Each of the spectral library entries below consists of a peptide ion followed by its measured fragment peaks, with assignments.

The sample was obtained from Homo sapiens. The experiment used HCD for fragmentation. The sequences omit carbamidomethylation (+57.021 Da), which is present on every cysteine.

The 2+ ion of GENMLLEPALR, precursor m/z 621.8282
141.066 33
159.076 67 a2
169.097 16 int(PA)
170.092 50
175.119 95 y1
187.071 146 b2
199.180 11
217.136 22 int(ML-28)
218.095 66 int(NM-28)
225.086 21
226.082 18 int(EN-18)
227.139 19
229.064 25
244.092 23 int(EN)
245.132 17 int(ML)
246.090 83 int(NM)
255.133 27
271.175 17 y2-17
273.119 26 a3
282.181 15 int(PAL)
283.104 22 b3-18
288.202 14 y2
300.155 11
301.114 333 b3
339.129 36
340.094 13
342.146 27
356.156 183
359.174 85 int(NML)
369.176 65
396.260 11
397.117 11
399.169 20
404.161 21 a4
414.198 17
424.217 15
432.154 79 b4
439.266 84 y4-17
443.193 13
452.213 35
456.292 698 y4
469.239 44
472.211 11
482.203 23
500.217 154
510.201 26
517.243 33 a5
527.223 11 b5-18
528.211 43 b5-17
545.238 44 b5
567.325 52 y5-18
568.319 17
585.335 449 y5
613.303 43
641.296 13 b6-17
658.327 13 b6
680.411 13 y6-18
681.395 11 y6-17
698.419 999 y6
811.502 621 y7
942.543 139 y8
952.526 11
1039.566 13 y9-17
1056.587 65 y9
ID confidence: 0.99

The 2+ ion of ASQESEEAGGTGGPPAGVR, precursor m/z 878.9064
129.102 206
147.112 80
175.119 166 y1
216.098 88 int(GGT)
217.081 92
228.171 89
241.082 72
244.093 108
258.108 145 int(EAG)
261.160 87
269.124 116 b3-18
275.208 73
287.135 109 b3
294.181 75
328.114 127
331.208 121 y3
345.141 166 int(SQE)
357.177 241
371.156 130
389.167 75
399.152 73 b4-17
400.183 113
407.266 75
408.270 83
416.178 109 b4
457.159 79
471.256 146
485.202 67 b5-18
485.275 78
486.275 104
499.296 101 y5
505.231 82
513.270 79
514.268 115
537.314 86
557.353 70
579.323 94 y6-17
584.340 117
585.344 229
596.352 320 y6
650.358 72
651.354 233
653.373 157 y7
704.415 102
710.394 352 y8
732.412 161
750.431 83
779.447 98
790.883 91
811.441 168 y9
814.405 317
815.419 87
860.519 85
861.504 90
868.479 245
925.485 999 y11
996.441 86
996.543 818
1125.592 498
1254.642 259
1323.671 73
1341.520 83
1341.681 562
1470.732 229
ID confidence: 0.99

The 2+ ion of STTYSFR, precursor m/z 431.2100
110.072 118
115.088 36
116.072 250
120.082 41 immonium F
129.103 247
130.087 99
136.077 165 immonium Y
143.083 189
147.114 112
158.094 43 y1-17
161.094 246 a2
169.135 104
171.078 133 b2-18
175.121 124 y1
185.094 36
189.088 157 b2
197.130 37
201.125 34
207.114 39
208.955 89
210.952 54
219.115 22
223.109 35
226.121 36
231.126 222
237.125 147
242.188 33
254.115 31
266.163 38
272.126 120 b3-18
274.191 215
284.011 22
288.187 39
305.163 32 y2-17
310.178 67
322.190 60 y2
328.166 132 y5-18^2
356.676 37
360.032 43
361.239 47
369.685 334
379.249 39
392.196 50 y3-17
396.222 112
397.212 149
405.185 38
409.222 454 y3
413.202 103
422.206 42 p-18^2
496.278 52
524.272 33
572.288 534 y4
583.314 119
612.286 68
629.312 49
631.360 37
655.327 59 y5-18
656.317 43
665.359 36
673.336 999 y5
694.384 67
714.354 105
738.370 22
784.365 38
ID confidence: 0.90

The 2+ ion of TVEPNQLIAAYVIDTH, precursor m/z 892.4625
110.072 204 immonium H
110.952 147
110.959 73
156.077 489 y1
158.691 113
173.128 999 a2
201.124 193 b2
212.103 237 int(PN)
243.109 157 int(NQ)
257.124 649 y2
257.977 112
323.137 131
340.160 827 int(PNQ)
372.151 438 y3
408.223 111
412.386 108
451.193 169
453.245 250 int(PNQL)
467.223 130 y4-18
485.238 218 y4
518.297 146
564.276 214
584.311 165 y5
734.371 137
747.366 137 y6
756.007 120
818.406 183 y7
871.435 138 y8-18
889.441 624 y8
922.174 149
1002.523 699 y9
1003.544 147
1115.601 158 y10
1245.448 157
1318.572 154
1332.576 146
ID confidence: 0.99